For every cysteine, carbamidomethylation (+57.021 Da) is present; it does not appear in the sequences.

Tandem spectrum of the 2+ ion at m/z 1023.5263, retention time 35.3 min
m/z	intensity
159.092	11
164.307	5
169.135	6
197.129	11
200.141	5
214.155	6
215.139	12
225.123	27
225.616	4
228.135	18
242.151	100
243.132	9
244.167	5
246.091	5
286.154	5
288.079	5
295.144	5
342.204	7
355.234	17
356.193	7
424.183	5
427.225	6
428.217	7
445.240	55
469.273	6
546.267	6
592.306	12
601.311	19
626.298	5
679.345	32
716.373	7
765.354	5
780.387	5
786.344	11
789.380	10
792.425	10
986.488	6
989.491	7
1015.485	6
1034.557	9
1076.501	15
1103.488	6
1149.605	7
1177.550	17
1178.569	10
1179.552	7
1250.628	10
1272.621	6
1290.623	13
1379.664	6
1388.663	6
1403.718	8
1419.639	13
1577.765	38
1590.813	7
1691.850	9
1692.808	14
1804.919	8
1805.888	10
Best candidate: IQINPTETDELISFPSNK [0.99]
Mass error: +3.1 ppm; Matched intensity: 59%; Bonds covered: 10 of 17; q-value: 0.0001; Precursor neutral mass: 2045.038 Da
Fragment annotation: b2 at 242.151 | y4 at 445.240 | y14 at 1577.765 | y6 at 679.345 | b2-NH3 at 225.123 | int IN at 228.135 | b3 at 355.234 | int EL-CO at 215.139 | y5 at 592.306 | y14^2+ at 789.380 | y11 at 1250.628 | y7 at 792.425 | int EL at 243.132 | y9 at 1034.557 | y16 at 1804.919 | int QIN at 356.193 | y4-NH3 at 428.217 | y12 at 1379.664 | a2 at 214.155 | y4-H2O at 427.225 | b4 at 469.273 | y14-H2O^2+ at 780.387 | int IN-CO at 200.141

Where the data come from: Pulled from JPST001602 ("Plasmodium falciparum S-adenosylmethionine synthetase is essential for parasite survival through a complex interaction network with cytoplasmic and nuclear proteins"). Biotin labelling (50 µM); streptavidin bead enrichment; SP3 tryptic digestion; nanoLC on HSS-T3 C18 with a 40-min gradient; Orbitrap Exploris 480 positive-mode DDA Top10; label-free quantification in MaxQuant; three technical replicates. Experimental condition: organism: Plasmodium falciparum; strain: NF54; extract: streptavidin pull-down of biotinylated proteins; method: nanoLC-MS/MS Orbitrap Exploris 480 DDA positive mode. The digestion used trypsin. Fragmentation was done with HCD.